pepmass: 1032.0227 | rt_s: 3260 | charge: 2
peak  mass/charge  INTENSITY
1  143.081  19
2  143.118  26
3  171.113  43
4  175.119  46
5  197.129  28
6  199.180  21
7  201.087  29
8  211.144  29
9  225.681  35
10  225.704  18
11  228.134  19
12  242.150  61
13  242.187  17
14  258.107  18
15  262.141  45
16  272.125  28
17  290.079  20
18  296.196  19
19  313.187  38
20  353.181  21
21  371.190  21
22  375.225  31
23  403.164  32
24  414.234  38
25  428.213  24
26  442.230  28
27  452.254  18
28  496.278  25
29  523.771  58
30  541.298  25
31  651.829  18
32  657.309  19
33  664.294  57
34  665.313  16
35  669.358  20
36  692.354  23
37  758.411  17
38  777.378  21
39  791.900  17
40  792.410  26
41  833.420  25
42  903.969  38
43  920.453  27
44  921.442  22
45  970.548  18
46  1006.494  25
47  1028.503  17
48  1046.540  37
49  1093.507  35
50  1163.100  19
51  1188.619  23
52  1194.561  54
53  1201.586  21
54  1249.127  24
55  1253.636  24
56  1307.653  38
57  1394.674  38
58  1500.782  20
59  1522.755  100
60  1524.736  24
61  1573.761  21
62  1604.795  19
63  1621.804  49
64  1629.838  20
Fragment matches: 262.141 y2 +KD | 375.225 y3 +I | 664.294 y5 +C[Carbamidomethyl]E | 777.378 y6 +I | 1006.494 y9 +GAT | 1093.507 y10 +S | 1194.561 y11 +T | 1307.653 y12 +L | 1394.674 y13 +S | 1522.755 y15 +GA | 1621.804 y16 +V | 171.113 b2 +GL | 242.150 b3 +A | 313.187 b4 +A | 442.230 b5 +E | 541.298 b6 +V | 669.358 b8 +GA | 1604.795 y16-NH3 | 143.118 a2 | 414.234 a5 | 143.081 AA internal | 201.087 AE internal | 228.134 VGA internal | 242.187 IK internal | 272.125 AAE internal | 290.079 C[Carbamidomethyl]E internal | 371.190 AAEV internal | 403.164 IC[Carbamidomethyl]E internal
Peptide call: GLAAEVGASLTSGATIC[Carbamidomethyl]EIKD (0.99)
Precursor mass error: +2.7 ppm | Share of listed intensity explained: 53% | Protein match: biotin carboxylase (OGH68_23045, A0ABY6IAS3) | Position in protein: 563-583 | Organism: Streptomyces peucetius | Precursor neutral mass: 2062.031 Da

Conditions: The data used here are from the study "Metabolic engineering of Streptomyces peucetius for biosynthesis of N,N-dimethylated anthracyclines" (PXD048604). The sample was obtained from Streptomyces peucetius subsp. caesius. Enzyme: trypsin. The measurements used Q Exactive HF as the mass spectrometer and HCD for fragmentation.